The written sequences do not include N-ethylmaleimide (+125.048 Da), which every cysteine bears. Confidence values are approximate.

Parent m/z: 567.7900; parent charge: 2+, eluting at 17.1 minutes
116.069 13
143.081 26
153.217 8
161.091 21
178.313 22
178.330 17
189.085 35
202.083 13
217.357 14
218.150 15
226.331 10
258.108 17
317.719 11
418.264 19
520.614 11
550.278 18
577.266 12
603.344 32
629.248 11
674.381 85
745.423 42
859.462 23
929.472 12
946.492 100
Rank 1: STSNAANASIAK [0.99]
Modified residues: none; Chemical formula: C45H79N15O19; Share of listed intensity explained: 77%; Backbone bonds with an ion: 7 of 11; Observed mass: 1133.565 Da; Order not shown by the fragments: S1-T2, N7-A8, S9-I10, A11-K12
What each peak is: 143.081 = int(AA), 161.091 = a2, 189.085 = b2, 202.083 = int(SN), 218.150 = y2, 258.108 = b3-H2O, 418.264 = y4, 603.344 = y6, 629.248 = b7-NH3, 674.381 = y7, 745.423 = y8, 859.462 = y9, 929.472 = y10-NH3, 946.492 = y10

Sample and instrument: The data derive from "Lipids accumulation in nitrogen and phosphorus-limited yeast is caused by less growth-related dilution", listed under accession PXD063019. Species in the dataset: Yarrowia lipolytica and Rhodotorula toruloides. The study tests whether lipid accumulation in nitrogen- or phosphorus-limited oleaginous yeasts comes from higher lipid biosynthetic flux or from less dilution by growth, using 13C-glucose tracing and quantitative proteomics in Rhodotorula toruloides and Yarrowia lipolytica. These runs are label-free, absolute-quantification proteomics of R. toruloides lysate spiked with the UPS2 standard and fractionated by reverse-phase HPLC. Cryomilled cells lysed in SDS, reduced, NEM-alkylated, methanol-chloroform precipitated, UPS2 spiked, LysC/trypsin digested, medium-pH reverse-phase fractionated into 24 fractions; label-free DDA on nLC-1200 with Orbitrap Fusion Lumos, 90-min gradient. Experimental condition: strain: IFO0880; material: cells; method: label-free data-dependent acquisition, Orbitrap Fusion Lumos. Digested with trypsin. The spectra were recorded with HCD fragmentation.